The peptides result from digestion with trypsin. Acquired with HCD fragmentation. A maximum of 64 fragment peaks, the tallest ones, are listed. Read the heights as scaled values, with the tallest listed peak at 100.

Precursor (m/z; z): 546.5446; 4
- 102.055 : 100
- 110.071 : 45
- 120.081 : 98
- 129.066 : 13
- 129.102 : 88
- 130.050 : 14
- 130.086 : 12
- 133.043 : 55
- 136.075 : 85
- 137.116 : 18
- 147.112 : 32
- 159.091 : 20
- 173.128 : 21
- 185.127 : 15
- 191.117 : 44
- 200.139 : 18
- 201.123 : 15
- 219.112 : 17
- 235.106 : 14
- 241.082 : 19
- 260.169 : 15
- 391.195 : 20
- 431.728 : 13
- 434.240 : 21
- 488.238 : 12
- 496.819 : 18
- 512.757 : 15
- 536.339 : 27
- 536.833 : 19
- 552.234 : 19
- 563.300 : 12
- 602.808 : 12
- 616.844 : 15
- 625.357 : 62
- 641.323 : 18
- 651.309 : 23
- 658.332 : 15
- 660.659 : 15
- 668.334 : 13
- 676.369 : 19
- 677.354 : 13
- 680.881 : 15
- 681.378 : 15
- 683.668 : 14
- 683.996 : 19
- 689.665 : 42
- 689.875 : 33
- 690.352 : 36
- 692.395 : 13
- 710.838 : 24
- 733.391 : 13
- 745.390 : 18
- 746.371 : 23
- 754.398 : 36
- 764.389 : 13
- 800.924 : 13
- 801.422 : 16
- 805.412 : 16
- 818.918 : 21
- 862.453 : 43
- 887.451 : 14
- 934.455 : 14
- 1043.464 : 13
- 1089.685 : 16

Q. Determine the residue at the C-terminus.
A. That is lysine (K).

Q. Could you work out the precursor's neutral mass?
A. 2182.149 Da; that is (m/z − 1.00728) times 4.

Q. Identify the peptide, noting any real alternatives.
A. AKAYLEEEC[+57.0215]PATLRKYLK [99%]

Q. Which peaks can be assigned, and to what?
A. {"imm. E": 102.06, "y1-H2O": 129.10, "imm. Y": 136.08, "y10++": 625.36, "imm. C(cam)": 133.04, "y12++": 754.40, "y11++": 689.88, "y1": 147.11, "y9-H2O++": 536.34, "y13++": 818.92, "b4": 434.24, "y9-NH3++": 536.83, "b6": 676.37, "b2": 200.14, "y8++": 496.82, "y12-H2O++": 745.39, "y9": 1089.69, "b7": 805.41, "y11-NH3++": 681.38, "y11-H2O++": 680.88, "y10-NH3++": 616.84, "b8": 934.46, "y1-NH3": 130.09}

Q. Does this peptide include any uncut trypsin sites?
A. 3 missed, following K2, R14 and K15.

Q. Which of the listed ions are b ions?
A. b2, b4, b6, b7 and b8.